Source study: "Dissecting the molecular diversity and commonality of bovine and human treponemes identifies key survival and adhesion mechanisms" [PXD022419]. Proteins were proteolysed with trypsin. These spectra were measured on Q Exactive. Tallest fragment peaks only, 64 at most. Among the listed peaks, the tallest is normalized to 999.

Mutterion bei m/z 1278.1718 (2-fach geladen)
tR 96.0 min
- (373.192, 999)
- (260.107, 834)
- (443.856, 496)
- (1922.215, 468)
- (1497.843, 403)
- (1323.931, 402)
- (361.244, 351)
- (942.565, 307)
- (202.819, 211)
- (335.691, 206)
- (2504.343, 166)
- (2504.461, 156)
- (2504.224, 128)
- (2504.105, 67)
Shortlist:
- MQLINGNQMGELFTDYILLTLK (60%)
- something unlisted (40%)
Assignments: 260.107 b2, 361.244 y3, 373.192 b3